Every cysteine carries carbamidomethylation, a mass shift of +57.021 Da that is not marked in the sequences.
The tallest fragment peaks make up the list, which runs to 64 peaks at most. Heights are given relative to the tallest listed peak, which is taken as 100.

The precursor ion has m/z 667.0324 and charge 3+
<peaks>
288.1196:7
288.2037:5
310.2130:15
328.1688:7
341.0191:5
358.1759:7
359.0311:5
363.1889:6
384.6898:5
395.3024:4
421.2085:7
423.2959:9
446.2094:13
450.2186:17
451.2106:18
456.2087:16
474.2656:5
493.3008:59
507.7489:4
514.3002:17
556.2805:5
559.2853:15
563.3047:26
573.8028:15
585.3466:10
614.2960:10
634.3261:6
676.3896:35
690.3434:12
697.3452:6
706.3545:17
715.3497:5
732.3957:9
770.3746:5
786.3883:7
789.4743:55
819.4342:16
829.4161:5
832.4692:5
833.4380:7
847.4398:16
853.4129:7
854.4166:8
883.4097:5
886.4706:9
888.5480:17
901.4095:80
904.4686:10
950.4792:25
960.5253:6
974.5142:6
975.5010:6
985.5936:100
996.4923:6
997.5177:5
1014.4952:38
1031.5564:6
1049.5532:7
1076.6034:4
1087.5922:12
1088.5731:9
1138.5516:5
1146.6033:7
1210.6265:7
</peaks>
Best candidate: MKADPATADIPVIIISSEK
Confidence: very high, 99%
Modifications: none; Chemical formula: C88H151N21O29S; Monoisotopic mass: 1998.0707 Da; Explained intensity: 64%; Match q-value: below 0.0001; From protein: Response regulator/chemotaxis protein CheW (MXAN_6032, Q1CZK6); Protein positions: 68-86; Taxon: Myxococcus xanthus; Order taken from the database: M1-D4, P5-A6, S17-K19
Ion assignments:
<peaks>
288.1196:7 = int TAD
288.2037:5 = unassigned
310.2130:15 = int IPV
328.1688:7 = unassigned
341.0191:5 = unassigned
358.1759:7 = b7(2+)
359.0311:5 = unassigned
363.1889:6 = y3
384.6898:5 = b8-H2O(2+)
395.3024:4 = unassigned
421.2085:7 = unassigned
423.2959:9 = int IPVI
446.2094:13 = b4
450.2186:17 = y4
451.2106:18 = b9(2+)
456.2087:16 = int PATAD
474.2656:5 = unassigned
493.3008:59 = y9(2+)
507.7489:4 = b10(2+)
514.3002:17 = unassigned
556.2805:5 = b11(2+)
559.2853:15 = unassigned
563.3047:26 = y5
573.8028:15 = unassigned
585.3466:10 = unassigned
614.2960:10 = b6
634.3261:6 = unassigned
676.3896:35 = y6
690.3434:12 = unassigned
697.3452:6 = b7-H2O
706.3545:17 = unassigned
715.3497:5 = b7
732.3957:9 = unassigned
770.3746:5 = unassigned
786.3883:7 = b8
789.4743:55 = y7
819.4342:16 = unassigned
829.4161:5 = unassigned
832.4692:5 = unassigned
833.4380:7 = unassigned
847.4398:16 = unassigned
853.4129:7 = unassigned
854.4166:8 = unassigned
883.4097:5 = b9-H2O
886.4706:9 = unassigned
888.5480:17 = y8
901.4095:80 = b9
904.4686:10 = unassigned
950.4792:25 = unassigned
960.5253:6 = unassigned
974.5142:6 = unassigned
975.5010:6 = unassigned
985.5936:100 = y9
996.4923:6 = b10-H2O
997.5177:5 = unassigned
1014.4952:38 = b10
1031.5564:6 = unassigned
1049.5532:7 = unassigned
1076.6034:4 = unassigned
1087.5922:12 = unassigned
1088.5731:9 = unassigned
1138.5516:5 = unassigned
1146.6033:7 = unassigned
1210.6265:7 = b12
</peaks>
Another precursor seems to contribute: GMPVMIFPEGTR (2+), giving y5 (559.29); y6 (706.35); y7 (819.43); y8 (950.48); y9 (1049.55); y10 (1146.60)

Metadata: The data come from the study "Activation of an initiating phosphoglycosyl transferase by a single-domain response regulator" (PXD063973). The sample was sourced from Myxococcus xanthus DK 1622. Conditions of this sample: strain: DK1622 background; material: cells. Proteolysis was carried out with trypsin. Instrument = Orbitrap Exploris 480; fragmentation = HCD.